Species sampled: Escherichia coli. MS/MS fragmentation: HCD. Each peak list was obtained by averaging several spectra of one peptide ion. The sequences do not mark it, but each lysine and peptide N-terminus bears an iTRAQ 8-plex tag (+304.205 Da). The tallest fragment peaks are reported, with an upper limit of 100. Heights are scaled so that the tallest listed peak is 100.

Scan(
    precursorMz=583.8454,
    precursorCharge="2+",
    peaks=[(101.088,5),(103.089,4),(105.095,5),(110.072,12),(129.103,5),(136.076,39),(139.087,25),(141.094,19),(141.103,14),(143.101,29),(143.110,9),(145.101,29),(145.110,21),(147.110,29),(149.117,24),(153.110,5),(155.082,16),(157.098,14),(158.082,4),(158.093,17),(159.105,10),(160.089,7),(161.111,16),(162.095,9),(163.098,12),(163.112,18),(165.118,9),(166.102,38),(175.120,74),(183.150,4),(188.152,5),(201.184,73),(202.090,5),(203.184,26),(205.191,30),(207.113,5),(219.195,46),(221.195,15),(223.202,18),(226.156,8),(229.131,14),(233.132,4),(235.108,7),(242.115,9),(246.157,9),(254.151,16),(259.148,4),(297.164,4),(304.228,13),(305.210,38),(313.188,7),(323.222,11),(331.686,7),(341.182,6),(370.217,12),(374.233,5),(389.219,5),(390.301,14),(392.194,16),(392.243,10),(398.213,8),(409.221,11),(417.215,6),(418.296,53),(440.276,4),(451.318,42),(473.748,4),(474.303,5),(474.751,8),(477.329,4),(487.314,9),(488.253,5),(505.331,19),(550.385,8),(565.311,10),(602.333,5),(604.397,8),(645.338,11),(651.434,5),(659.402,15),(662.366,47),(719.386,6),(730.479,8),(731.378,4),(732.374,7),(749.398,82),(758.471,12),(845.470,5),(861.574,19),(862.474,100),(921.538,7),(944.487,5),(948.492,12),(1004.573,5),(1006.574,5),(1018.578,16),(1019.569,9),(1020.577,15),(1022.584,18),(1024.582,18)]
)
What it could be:
* ISPGVYAR (prob. 99%)
PTMs: only the fixed ones
Taxon: Escherichia coli
Assignments:
m/z 136.08: imm. Y
m/z 158.09: y1-NH3
m/z 175.12: y1
m/z 229.13: y2-NH3
m/z 242.12: internal SPG
m/z 246.16: y2
m/z 254.15: internal PGV
m/z 305.21: cleaved tag
m/z 331.69: y6++
m/z 341.18: internal SPGV
m/z 390.30: a1
m/z 392.19: y3-NH3
m/z 409.22: y3
m/z 417.22: internal PGVY
m/z 418.30: b1
m/z 488.25: internal PGVYA
m/z 505.33: b2
m/z 565.31: y5
m/z 645.34: y6-NH3
m/z 659.40: b4
m/z 662.37: y6
m/z 730.48: a5
m/z 732.37: y7-NH3
m/z 749.40: y7
m/z 758.47: b5
m/z 921.54: b6